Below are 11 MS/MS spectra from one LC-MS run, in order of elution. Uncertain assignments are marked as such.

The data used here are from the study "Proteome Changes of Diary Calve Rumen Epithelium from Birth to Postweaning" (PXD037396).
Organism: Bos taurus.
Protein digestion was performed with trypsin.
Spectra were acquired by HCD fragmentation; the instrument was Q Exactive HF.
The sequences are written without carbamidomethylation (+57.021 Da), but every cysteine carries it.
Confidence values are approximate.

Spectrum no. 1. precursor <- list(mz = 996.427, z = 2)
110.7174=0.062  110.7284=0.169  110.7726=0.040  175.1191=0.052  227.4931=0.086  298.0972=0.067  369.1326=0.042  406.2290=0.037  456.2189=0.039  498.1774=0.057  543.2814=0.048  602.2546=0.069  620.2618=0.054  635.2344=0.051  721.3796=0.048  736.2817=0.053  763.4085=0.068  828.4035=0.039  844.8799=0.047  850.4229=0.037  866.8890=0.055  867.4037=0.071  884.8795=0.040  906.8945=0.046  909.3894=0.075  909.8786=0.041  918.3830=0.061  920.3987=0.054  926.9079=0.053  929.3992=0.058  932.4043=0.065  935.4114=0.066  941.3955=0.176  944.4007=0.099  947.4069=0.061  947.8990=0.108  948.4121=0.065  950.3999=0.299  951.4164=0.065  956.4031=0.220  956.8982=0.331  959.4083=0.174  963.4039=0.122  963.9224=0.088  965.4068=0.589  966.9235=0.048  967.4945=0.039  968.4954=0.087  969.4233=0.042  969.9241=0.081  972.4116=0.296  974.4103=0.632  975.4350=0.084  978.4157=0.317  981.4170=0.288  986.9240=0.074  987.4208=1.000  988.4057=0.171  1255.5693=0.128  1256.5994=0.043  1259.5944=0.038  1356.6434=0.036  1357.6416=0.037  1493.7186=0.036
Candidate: CHAEHTPEEEIDHTGTK as its M+1 isotope (80%)
Ions assigned: 987.4208 (prec-NH3 2+) | 1255.5693 (y11) | 986.9240 (prec-H2O 2+) | 298.0972 (b2) | 498.1774 (b4) | 736.2817 (b6) | 635.2344 (b5) | 543.2814 (y5) | 906.8945 (y16-H2O 2+) | 369.1326 (b3) | 406.2290 (y4) | 1357.6416 (y12 M+1) | 1356.6434 (y12)

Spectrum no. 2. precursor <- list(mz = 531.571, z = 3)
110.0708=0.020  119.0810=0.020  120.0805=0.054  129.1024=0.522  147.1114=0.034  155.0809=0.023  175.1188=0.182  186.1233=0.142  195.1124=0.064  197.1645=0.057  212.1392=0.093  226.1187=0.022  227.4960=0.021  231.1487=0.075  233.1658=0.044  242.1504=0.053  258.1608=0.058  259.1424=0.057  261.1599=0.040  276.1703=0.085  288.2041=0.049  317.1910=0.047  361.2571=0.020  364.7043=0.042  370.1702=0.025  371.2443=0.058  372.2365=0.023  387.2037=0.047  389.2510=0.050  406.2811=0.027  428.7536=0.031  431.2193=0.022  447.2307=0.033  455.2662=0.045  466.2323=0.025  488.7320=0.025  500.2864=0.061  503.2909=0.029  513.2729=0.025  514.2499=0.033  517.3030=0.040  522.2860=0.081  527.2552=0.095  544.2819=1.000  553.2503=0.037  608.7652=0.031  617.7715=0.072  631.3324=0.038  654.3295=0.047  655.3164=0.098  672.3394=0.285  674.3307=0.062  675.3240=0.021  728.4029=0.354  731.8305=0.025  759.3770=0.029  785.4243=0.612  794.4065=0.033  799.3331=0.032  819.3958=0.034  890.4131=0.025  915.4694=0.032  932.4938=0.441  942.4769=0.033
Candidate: EDLEEDREHTYR as its M+1 isotope (85%)
Modified residues: none
Ions assigned: 175.1188 (y1) | 617.7715 (y9 2+) | 553.2503 (y8 2+) | 608.7652 (y9-H2O 2+) | 731.8305 (y11 2+) | 488.7320 (y7 2+) | 431.2193 (y6 2+) | 110.0708 (imm. H)

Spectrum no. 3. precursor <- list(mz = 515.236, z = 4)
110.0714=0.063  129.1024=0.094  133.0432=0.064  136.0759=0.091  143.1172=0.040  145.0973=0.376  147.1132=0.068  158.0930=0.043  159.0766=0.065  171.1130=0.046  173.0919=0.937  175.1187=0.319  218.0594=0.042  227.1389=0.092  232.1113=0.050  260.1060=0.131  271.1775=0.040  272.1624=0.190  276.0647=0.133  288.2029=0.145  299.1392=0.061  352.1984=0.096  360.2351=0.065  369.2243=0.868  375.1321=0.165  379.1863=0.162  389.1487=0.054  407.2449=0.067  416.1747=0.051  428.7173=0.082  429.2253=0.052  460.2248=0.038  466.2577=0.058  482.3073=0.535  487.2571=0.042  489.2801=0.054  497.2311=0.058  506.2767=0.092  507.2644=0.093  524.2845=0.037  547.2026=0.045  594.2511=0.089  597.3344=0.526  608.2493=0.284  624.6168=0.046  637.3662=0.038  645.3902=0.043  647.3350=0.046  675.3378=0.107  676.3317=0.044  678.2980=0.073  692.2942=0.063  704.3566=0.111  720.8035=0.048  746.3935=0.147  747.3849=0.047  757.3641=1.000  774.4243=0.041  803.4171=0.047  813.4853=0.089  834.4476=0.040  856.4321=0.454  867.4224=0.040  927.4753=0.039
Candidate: no peptide assigned

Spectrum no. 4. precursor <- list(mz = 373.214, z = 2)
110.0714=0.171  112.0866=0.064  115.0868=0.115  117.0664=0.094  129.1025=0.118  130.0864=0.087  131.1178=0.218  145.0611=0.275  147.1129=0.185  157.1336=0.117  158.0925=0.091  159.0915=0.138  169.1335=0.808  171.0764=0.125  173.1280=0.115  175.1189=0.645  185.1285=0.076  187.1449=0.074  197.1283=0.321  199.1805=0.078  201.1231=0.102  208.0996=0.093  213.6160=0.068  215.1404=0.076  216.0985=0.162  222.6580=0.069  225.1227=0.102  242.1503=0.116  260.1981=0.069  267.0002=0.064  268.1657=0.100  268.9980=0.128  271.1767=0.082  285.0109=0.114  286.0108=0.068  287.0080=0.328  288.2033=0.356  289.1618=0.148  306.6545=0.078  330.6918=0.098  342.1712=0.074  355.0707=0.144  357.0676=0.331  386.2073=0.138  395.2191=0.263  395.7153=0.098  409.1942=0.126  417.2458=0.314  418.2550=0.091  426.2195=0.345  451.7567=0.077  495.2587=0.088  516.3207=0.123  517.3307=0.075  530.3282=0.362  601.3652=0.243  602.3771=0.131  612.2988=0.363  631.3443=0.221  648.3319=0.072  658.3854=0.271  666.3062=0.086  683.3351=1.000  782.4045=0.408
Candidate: SGALELR (99%)
Modified residues: none
Ions assigned: 175.1189 (y1) | 530.3282 (y4) | 288.2033 (y2) | 417.2458 (y3) | 145.0611 (b2) | 658.3854 (y6) | 601.3652 (y5) | 216.0985 (b3) | 242.1503 (int. GAL) | 117.0664 (a2) | 158.0925 (y1-NH3) | 271.1767 (y2-NH3) | 112.0866 (imm. R-NH3)

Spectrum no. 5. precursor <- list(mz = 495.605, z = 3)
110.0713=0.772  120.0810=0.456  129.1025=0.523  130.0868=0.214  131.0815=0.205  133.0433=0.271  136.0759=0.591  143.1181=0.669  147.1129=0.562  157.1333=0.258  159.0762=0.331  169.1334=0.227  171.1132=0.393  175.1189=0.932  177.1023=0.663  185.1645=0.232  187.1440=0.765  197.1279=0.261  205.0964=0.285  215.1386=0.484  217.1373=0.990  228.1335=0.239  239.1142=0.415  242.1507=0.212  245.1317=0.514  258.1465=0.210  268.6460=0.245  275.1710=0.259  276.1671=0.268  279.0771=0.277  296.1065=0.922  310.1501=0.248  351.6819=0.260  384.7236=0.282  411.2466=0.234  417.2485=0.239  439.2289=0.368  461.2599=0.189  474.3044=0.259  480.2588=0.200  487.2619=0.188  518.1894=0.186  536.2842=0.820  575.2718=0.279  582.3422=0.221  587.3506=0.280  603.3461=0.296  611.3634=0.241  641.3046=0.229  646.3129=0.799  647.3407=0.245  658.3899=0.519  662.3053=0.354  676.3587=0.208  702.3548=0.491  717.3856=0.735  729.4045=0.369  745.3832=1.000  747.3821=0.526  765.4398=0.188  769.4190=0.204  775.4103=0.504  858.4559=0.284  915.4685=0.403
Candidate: AVTHALT(-h2o)ATTPYTR (40%) / AVTHALTATT(-h2o)PYTR (25%) / AVTHALTAT(-h2o)TPYTR (25%)
The fragments leave the site open.
Ions assigned for the leading candidate: 175.1189 (y1) | 536.2842 (y4) | 110.0713 (imm. H) | 143.1181 (a2) | 136.0759 (imm. Y) | 171.1132 (b2) | 729.4045 (b8-H2O) | 439.2289 (y3) | 276.1671 (y2) | 310.1501 (int. THA) | 268.6460 (y4 2+) | 480.2588 (b5)

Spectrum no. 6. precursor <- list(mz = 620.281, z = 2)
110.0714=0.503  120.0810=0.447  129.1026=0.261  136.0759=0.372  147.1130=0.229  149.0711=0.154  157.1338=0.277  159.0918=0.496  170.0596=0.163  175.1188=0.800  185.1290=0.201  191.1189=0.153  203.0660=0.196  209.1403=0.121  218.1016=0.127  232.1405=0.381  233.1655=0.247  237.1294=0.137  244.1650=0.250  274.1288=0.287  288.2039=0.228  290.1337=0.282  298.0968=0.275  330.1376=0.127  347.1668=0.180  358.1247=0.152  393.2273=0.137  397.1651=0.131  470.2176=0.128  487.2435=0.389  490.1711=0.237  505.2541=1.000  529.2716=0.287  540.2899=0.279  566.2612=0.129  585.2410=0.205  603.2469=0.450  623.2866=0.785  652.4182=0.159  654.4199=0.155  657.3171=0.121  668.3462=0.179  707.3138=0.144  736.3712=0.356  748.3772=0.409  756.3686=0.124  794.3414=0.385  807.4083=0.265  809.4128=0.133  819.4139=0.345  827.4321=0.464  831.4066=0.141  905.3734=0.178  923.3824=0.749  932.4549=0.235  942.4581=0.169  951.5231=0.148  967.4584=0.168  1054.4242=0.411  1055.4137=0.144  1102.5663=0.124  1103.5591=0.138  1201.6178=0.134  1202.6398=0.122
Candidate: AGGSCAIGGGYGGR (99%)
Modified residues: only the fixed ones
Ions assigned: 175.1188 (y1) | 623.2866 (y7) | 232.1405 (y2) | 136.0759 (imm. Y) | 736.3712 (y8) | 807.4083 (y9) | 566.2612 (y6)

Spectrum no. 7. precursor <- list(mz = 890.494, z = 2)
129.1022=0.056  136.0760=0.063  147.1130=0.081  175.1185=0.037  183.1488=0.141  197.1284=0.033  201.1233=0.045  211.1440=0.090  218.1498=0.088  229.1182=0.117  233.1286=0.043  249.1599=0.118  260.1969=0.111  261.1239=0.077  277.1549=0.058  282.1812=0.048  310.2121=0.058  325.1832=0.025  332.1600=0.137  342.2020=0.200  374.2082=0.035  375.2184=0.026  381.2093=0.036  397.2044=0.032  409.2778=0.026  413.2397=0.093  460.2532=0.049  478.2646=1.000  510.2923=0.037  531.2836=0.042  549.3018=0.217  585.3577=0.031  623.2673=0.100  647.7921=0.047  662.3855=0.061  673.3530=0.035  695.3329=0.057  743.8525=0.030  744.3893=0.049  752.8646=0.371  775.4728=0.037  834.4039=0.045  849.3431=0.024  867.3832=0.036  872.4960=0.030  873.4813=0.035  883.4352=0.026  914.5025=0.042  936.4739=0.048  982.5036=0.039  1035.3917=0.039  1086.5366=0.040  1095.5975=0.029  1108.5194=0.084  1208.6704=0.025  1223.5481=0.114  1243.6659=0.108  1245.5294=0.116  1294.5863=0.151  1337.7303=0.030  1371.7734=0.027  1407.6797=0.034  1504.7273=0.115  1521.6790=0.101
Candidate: VAATVELIVQSHAGLDR as its M+1 isotope (80%)
Ions assigned: 460.2532 (y4) | 531.2836 (y5) | 982.5036 (y9) | 175.1185 (y1) | 1337.7303 (y12) | 1095.5975 (y10) | 883.4352 (y8) | 325.1832 (b4-H2O) | 1208.6704 (y11)

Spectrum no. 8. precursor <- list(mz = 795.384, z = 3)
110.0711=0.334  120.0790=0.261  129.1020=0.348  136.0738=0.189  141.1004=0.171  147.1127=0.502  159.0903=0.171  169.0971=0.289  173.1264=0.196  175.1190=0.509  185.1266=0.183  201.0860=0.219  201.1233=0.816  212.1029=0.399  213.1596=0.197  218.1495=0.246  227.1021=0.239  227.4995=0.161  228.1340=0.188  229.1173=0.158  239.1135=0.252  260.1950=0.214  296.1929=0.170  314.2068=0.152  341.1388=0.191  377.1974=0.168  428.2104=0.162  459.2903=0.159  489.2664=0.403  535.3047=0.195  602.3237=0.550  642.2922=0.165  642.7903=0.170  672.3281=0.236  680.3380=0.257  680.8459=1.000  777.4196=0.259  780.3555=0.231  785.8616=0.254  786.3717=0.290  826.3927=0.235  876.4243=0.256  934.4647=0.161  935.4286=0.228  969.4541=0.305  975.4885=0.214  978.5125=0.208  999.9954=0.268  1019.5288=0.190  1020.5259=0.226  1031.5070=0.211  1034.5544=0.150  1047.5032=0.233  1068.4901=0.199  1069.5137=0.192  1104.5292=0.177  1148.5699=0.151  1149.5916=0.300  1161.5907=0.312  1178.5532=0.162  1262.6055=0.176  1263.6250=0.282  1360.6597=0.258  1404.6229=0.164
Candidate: APESQLSPHSSASEVCAWLQAK as its M+1 isotope (70%)
Ions assigned: 201.1233 (y2-NH3) | 147.1127 (y1) | 129.1020 (y1-H2O) | 110.0711 (imm. H) | 169.0971 (b2) | 999.9954 (y18 2+) | 876.4243 (y7) | 218.1495 (y2) | 1104.5292 (y9) | 1262.6055 (y11) | 159.0903 (imm. W) | 141.1004 (a2) | 459.2903 (y4)

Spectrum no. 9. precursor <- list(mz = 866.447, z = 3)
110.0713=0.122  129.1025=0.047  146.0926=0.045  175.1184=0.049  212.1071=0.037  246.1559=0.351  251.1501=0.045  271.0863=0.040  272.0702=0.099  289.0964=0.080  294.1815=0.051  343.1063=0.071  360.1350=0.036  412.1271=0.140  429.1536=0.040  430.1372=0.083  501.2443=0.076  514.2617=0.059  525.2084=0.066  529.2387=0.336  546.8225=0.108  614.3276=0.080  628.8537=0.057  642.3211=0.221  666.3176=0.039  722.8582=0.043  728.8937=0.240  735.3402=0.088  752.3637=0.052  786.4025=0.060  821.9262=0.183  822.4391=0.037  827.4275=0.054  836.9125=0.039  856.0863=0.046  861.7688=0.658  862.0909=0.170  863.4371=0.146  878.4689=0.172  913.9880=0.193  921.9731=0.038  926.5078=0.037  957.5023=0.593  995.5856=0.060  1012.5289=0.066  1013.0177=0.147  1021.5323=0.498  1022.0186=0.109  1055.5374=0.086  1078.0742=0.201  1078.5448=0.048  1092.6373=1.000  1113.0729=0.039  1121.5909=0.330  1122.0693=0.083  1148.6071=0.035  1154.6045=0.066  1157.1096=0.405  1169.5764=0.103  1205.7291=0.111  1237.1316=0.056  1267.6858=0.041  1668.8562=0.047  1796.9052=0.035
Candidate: QCAS(-h2o)LQTAIADAEQRGELALKDAR (35%)
Ions assigned: 246.1559 (y2) | 728.8937 (y13 2+) | 913.9880 (y17 2+) | 821.9262 (y15 2+) | 878.4689 (y16 2+) | 412.1271 (b4-NH3) | 272.0702 (b2-NH3) | 289.0964 (b2) | 343.1063 (b3-NH3) | 525.2084 (b5-NH3) | 786.4025 (y14 2+) | 628.8537 (y11 2+) | 175.1184 (y1) | 429.1536 (b4) | 271.0863 (b2-H2O) | 360.1350 (b3)

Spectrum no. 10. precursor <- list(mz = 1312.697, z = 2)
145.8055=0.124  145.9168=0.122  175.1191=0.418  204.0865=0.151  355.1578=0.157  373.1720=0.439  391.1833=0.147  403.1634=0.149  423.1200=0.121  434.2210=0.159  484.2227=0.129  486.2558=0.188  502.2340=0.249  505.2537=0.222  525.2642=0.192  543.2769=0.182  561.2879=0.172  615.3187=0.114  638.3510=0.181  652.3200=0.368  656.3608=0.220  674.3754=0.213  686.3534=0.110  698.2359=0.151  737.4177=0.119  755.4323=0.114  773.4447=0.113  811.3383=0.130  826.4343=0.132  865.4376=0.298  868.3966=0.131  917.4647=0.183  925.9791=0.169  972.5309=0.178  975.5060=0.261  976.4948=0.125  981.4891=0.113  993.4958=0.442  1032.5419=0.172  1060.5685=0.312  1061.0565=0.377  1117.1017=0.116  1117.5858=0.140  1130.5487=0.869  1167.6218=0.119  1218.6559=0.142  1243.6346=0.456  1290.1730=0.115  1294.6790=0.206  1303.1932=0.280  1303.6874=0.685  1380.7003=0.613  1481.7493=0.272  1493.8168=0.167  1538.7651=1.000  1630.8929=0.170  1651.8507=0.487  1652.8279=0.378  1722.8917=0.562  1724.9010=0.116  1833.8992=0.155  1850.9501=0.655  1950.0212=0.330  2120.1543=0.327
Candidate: STTTIGLVQALGTHLHQNVFACVR as its M+1 isotope (99%)
Modified residues: only the fixed ones
Ions assigned: 1538.7651 (y13) | 1130.5487 (y9) | 1303.6874 (prec-NH3 2+) | 1850.9501 (y16) | 1380.7003 (y11) | 1722.8917 (y15) | 1651.8507 (y14) | 1243.6346 (y10) | 993.4958 (y8) | 373.1720 (b4-H2O) | 175.1191 (y1) | 652.3200 (y5) | 1950.0212 (y17) | 2120.1543 (y19) | 1060.5685 (y19 2+) | 865.4376 (y7) | 1303.1932 (prec-H2O 2+) | 1481.7493 (y12) | 975.5060 (y17 2+) | 505.2537 (y4) | 656.3608 (b7-H2O) | 674.3754 (b7) | 486.2558 (b5-H2O) | 917.4647 (y16-NH3 2+) | 543.2769 (b6-H2O) | 972.5309 (b10) | 561.2879 (b6) | 1630.8929 (b16) | 925.9791 (y16 2+) | 1493.8168 (b15) | 434.2210 (y3) | 1833.8992 (y16-NH3) | 391.1833 (b4) | 826.4343 (y14 2+) | 1167.6218 (y21 2+) | 1117.1017 (y20 2+) | 755.4323 (b8-H2O) | 773.4447 (b8)

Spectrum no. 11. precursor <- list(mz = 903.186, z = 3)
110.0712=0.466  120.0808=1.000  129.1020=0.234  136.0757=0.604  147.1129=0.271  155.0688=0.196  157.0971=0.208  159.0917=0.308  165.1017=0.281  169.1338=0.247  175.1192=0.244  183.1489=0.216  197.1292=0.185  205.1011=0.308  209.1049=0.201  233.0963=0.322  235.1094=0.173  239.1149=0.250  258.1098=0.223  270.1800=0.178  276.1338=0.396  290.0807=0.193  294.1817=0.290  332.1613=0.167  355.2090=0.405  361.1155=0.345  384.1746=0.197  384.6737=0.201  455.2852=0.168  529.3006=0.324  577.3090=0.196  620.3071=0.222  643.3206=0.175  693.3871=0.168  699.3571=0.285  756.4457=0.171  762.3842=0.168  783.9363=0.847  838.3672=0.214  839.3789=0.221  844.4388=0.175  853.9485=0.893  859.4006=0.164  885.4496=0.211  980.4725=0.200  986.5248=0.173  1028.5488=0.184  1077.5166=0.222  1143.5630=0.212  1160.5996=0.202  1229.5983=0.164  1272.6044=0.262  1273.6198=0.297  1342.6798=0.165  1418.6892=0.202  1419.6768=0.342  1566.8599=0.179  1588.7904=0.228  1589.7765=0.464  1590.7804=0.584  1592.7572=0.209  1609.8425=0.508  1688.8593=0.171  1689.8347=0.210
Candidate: unknown